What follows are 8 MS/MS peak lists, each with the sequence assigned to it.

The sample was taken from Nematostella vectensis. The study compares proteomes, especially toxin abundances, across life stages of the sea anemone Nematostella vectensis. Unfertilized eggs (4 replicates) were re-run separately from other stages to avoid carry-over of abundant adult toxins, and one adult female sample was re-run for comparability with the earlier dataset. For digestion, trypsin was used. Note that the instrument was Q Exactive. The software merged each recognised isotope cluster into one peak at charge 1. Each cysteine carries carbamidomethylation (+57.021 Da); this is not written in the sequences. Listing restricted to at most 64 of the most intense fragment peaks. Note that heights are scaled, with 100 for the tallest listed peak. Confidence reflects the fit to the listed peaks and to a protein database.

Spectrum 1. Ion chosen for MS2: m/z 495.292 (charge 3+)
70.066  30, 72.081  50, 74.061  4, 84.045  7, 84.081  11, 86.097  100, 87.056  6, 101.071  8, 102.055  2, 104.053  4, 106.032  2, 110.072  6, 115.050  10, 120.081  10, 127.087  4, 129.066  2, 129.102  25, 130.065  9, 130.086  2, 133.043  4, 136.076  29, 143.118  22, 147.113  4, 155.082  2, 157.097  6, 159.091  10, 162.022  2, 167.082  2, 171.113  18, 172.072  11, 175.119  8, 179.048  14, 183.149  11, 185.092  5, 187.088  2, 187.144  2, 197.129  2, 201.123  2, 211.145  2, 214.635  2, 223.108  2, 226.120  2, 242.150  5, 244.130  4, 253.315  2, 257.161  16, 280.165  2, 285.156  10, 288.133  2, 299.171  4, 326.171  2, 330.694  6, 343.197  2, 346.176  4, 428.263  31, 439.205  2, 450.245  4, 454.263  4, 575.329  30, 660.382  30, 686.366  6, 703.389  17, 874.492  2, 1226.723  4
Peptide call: VASPLDKIPLFQR (90%)
PTMs: none
Elemental formula: C69H114N18O18
Backbone bonds with an ion: 5 of 12
Assignments:
70.066 → Imm-P
72.081 → Imm-V
84.045 → Imm-Q-NH3
84.081 → Imm-K-NH3
86.097 → Imm-L/I
101.071 → Imm-Q
120.081 → Imm-F
143.118 → a(2)
157.097 → int SP-CO
167.082 → int SP-H2O
171.113 → b(2)
175.119 → y(1)
183.149 → int PL-CO
185.092 → int SP
211.145 → int PL
244.130 → int DK
326.171 → int PLD
330.694 → y(5)++
450.245 → y(3)
454.263 → int PLDK
660.382 → y(5)
1226.723 → y(10)

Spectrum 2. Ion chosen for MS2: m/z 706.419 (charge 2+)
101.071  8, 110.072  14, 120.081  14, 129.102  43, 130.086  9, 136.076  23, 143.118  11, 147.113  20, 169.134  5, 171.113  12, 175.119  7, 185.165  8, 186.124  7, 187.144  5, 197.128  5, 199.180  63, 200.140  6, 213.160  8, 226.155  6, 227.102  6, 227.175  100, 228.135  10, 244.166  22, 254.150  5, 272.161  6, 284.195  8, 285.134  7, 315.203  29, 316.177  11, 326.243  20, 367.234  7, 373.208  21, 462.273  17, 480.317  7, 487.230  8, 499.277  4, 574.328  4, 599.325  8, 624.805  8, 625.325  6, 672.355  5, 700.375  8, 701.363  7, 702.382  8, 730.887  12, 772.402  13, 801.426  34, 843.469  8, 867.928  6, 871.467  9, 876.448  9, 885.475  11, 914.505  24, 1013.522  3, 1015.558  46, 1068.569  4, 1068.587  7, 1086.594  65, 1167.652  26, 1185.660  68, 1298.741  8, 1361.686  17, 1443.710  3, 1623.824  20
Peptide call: ILVATITTHFPAK (98%)
PTMs: none
Elemental formula: C67H110N16O17
Backbone bonds with an ion: 11 of 12
Assignments:
110.072 → Imm-H
120.081 → Imm-F
129.102 → y(1)-H2O
130.086 → y(1)-NH3
143.118 → int VA-CO
147.113 → y(1)
171.113 → int VA
185.165 → int LV-CO
199.180 → a(2)
200.140 → y(2)-H2O
213.160 → int LV
227.175 → b(2)
254.150 → int VAT-H2O
272.161 → int VAT
284.195 → int LVA
285.134 → int HF
315.203 → y(3)
326.243 → b(3)
462.273 → y(4)
480.317 → b(5)-H2O
487.230 → int TTHF
499.277 → y(9)-H2O++
599.325 → y(5)
700.375 → y(6)
801.426 → y(7)
914.505 → y(8)
1015.558 → y(9)
1068.587 → y(10)-H2O
1086.594 → y(10)
1167.652 → y(11)-H2O
1185.660 → y(11)
1298.741 → y(12)

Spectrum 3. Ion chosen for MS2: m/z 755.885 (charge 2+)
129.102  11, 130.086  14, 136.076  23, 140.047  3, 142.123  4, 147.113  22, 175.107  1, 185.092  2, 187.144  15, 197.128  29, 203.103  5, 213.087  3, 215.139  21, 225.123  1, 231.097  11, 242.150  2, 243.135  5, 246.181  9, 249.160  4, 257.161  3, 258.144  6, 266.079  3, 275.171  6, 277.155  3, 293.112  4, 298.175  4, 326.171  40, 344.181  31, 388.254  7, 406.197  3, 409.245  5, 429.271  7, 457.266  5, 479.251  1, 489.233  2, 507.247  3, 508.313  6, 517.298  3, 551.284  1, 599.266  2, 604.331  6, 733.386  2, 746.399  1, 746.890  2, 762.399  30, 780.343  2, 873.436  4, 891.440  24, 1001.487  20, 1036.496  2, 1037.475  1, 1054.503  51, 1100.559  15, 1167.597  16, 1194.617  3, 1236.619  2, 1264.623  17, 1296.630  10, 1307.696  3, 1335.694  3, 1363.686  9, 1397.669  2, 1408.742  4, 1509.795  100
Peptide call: ITEIYEGTSEIQK (99%)
PTMs: none
Elemental formula: C66H107N15O25
Backbone bonds with an ion: 11 of 12
Assignments:
129.102 → y(1)-H2O
130.086 → y(1)-NH3
136.076 → Imm-Y
147.113 → y(1)
187.144 → a(2)
197.128 → b(2)-H2O
203.103 → int TE-CO
213.087 → int TE-H2O
215.139 → b(2)
225.123 → int EI-H2O
231.097 → int TE
242.150 → int IQ
243.135 → int EI
249.160 → int IY-CO
257.161 → y(2)-H2O
258.144 → y(2)-NH3
275.171 → y(2)
277.155 → int IY
293.112 → int YE
326.171 → b(3)-H2O
344.181 → b(3)
388.254 → y(3)
406.197 → int EIY
429.271 → a(4)
457.266 → b(4)
507.247 → int TEIY
517.298 → y(4)
604.331 → y(5)
762.399 → y(7)
873.436 → y(8)-H2O
891.440 → y(8)
1036.496 → y(9)-H2O
1037.475 → y(9)-NH3
1054.503 → y(9)
1167.597 → y(10)
1296.630 → y(11)
1397.669 → y(12)

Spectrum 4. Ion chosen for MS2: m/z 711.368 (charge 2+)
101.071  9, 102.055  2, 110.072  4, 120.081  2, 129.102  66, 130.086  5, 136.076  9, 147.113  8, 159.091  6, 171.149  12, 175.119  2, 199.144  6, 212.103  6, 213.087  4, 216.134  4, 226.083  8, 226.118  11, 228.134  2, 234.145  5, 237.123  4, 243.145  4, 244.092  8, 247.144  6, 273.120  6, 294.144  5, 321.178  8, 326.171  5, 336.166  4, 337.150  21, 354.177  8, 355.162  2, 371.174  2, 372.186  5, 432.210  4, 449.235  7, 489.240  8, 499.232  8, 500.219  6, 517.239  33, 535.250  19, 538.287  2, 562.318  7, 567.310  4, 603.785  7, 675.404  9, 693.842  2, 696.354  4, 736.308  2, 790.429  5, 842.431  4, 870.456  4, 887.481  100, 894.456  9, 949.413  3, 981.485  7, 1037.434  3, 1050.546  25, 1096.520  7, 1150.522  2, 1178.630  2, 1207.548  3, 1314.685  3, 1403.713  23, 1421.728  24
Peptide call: ENKYPDILQSSK (99%)
PTMs: none
Elemental formula: C62H100N16O22
Backbone bonds with an ion: 10 of 11
Assignments:
101.071 → Imm-Q
102.055 → a(1)
129.102 → y(1)-H2O
130.086 → y(1)-NH3
136.076 → Imm-Y
147.113 → y(1)
213.087 → int PD
216.134 → y(2)-H2O
226.083 → b(2)-H2O
234.145 → y(2)
243.145 → int NK
244.092 → b(2)
321.178 → y(3)
326.171 → int PDI
354.177 → b(3)-H2O
355.162 → b(3)-NH3
372.186 → b(3)
432.210 → y(4)-NH3
449.235 → y(4)
517.239 → b(4)-H2O
535.250 → b(4)
562.318 → y(5)
567.310 → int PDILQ
675.404 → y(6)
790.429 → y(7)
870.456 → y(8)-NH3
887.481 → y(8)
1050.546 → y(9)
1178.630 → y(10)
1421.728 → p

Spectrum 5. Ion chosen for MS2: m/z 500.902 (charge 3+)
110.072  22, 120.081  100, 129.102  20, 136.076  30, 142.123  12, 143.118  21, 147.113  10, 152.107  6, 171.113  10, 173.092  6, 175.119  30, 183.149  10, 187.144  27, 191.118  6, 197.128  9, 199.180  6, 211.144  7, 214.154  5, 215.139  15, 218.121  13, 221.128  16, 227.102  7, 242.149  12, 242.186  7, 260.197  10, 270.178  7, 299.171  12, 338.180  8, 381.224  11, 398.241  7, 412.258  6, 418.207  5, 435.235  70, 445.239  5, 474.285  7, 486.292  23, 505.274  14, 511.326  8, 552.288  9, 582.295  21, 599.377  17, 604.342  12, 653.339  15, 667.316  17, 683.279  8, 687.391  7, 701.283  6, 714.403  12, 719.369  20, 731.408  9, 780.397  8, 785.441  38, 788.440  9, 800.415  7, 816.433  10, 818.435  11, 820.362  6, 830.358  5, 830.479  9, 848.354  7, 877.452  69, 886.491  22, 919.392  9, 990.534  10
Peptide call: EFHEGTFAFPYR (99%)
PTMs: none
Elemental formula: C72H93N17O19
Backbone bonds with an ion: 6 of 11
Assignments:
110.072 → Imm-H
120.081 → Imm-F
136.076 → Imm-Y
175.119 → y(1)
218.121 → y(3)++
338.180 → y(2)
418.207 → y(3)-NH3
435.235 → y(3)
582.295 → y(4)
653.339 → y(5)
683.279 → b(6)-H2O
701.283 → b(6)
800.415 → y(6)
820.362 → a(7)
830.358 → b(7)-H2O
848.354 → b(7)
919.392 → b(8)

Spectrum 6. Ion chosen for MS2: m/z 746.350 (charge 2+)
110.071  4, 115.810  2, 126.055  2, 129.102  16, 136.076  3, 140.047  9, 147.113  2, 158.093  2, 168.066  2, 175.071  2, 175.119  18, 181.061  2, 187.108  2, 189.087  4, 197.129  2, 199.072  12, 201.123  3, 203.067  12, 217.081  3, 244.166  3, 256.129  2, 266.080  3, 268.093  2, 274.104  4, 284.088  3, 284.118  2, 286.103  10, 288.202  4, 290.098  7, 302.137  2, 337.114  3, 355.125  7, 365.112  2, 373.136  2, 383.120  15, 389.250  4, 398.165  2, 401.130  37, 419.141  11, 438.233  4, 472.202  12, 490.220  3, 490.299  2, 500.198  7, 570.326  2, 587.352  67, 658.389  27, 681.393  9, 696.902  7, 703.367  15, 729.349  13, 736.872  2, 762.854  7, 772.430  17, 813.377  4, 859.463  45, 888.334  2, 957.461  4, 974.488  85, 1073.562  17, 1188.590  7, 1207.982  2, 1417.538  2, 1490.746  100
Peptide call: ESSDVDSNAPTTLR (99%)
PTMs: none
Elemental formula: C59H98N18O27
Backbone bonds with an ion: 12 of 13
Assignments:
158.093 → y(1)-NH3
175.071 → int SS
175.119 → y(1)
189.087 → a(2)
199.072 → b(2)-H2O
203.067 → int SD
217.081 → b(2)
286.103 → b(3)-H2O
288.202 → y(2)
290.098 → int SSD
302.137 → int SDV
389.250 → y(3)
401.130 → b(4)-H2O
419.141 → b(4)
490.299 → y(4)
500.198 → b(5)-H2O
570.326 → y(5)-NH3
587.352 → y(5)
658.389 → y(6)
772.430 → y(7)
859.463 → y(8)
957.461 → y(9)-NH3
974.488 → y(9)
1073.562 → y(10)
1188.590 → y(11)

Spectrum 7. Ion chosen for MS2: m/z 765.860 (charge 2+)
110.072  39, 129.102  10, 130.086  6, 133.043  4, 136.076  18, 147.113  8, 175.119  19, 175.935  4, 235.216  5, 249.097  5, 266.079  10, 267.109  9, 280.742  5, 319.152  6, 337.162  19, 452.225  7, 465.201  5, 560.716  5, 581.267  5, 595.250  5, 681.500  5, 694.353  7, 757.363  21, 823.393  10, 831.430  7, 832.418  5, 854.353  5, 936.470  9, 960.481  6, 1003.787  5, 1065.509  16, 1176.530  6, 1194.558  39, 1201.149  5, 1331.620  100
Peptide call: AQHEELELEYNR (99%)
PTMs: none
Elemental formula: C65H99N19O24
Backbone bonds with an ion: 8 of 11
Assignments:
110.072 → Imm-H
136.076 → Imm-Y
175.119 → y(1)
249.097 → int HE-H2O
267.109 → int HE
319.152 → b(3)-H2O
337.162 → b(3)
452.225 → y(3)
581.267 → y(4)
595.250 → b(5)
694.353 → y(5)
823.393 → y(6)
936.470 → y(7)
1194.558 → y(9)
1331.620 → y(10)

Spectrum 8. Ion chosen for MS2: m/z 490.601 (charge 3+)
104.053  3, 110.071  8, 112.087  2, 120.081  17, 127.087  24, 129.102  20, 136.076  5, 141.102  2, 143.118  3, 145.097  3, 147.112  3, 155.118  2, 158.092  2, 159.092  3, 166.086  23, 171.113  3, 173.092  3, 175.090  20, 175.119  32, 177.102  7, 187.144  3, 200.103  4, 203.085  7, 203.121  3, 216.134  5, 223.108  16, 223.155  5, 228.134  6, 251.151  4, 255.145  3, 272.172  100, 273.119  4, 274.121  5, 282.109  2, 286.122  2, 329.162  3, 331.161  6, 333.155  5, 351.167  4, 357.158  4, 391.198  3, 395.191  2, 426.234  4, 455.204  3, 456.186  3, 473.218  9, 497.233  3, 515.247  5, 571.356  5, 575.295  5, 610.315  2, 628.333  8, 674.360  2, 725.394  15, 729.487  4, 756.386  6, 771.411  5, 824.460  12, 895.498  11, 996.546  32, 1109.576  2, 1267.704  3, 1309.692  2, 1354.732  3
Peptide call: AMTAVGSIVRPDPR (90%)
PTMs: none
Elemental formula: C62H108N20O19S
Backbone bonds with an ion: 3 of 13
Assignments:
104.053 → Imm-M
112.087 → Imm-R-NH3
158.092 → y(1)-NH3
175.090 → a(2)
175.119 → y(1)
203.085 → b(2)
228.134 → int AVG
255.145 → y(2)-NH3
272.172 → y(2)
286.122 → b(3)-H2O
357.158 → b(4)-H2O
1267.704 → y(12)